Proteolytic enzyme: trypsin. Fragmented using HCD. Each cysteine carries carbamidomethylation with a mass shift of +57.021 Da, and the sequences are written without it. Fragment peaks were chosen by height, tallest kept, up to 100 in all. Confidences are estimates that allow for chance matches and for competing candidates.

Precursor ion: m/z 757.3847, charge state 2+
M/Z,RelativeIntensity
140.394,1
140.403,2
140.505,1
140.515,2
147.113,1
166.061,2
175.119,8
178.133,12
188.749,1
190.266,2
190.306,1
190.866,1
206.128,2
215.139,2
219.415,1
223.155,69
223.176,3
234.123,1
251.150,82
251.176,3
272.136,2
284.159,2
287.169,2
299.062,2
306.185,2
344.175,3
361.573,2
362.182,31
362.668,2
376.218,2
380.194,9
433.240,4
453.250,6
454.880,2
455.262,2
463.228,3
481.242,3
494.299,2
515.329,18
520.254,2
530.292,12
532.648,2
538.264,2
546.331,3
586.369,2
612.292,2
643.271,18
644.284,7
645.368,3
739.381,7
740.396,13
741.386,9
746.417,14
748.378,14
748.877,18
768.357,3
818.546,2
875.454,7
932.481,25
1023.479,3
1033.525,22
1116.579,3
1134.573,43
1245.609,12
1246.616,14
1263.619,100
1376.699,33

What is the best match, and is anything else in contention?
- HLETTGETATLANR (confidence 99%)

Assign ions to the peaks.
175.119: y1 | 645.368: y6 | 746.417: y7 | 875.454: y8 | 932.481: y9 | 1033.525: y10 | 1134.573: y11 | 1263.619: y12 | 1376.699: y13 | 251.150: b2 | 380.194: b3 | 481.242: b4 | 768.357: b7 | 272.136: y2-NH3 | 1245.609: y12-H2O | 362.182: b3-H2O | 463.228: b4-H2O | 1023.479: b10-H2O | 223.155: a2 | 748.378: p-H2O²⁺ | 748.877: p-NH3²⁺ | 215.139: int TL | 1246.616: y12-H2O+i

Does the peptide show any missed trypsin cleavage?
No missed sites.

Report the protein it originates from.
Alanine--tRNA ligase (alaS, P61698, Bdellovibrio bacteriovorus), residues 749 to 762.

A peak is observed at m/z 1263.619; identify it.
m/z 1263.619 is assigned as y12, that is, the last 12 residues (ETTGETATLANR), charge 1+.

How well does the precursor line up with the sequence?
The m/z should be 757.3839 in theory, so the error is +1.1 ppm.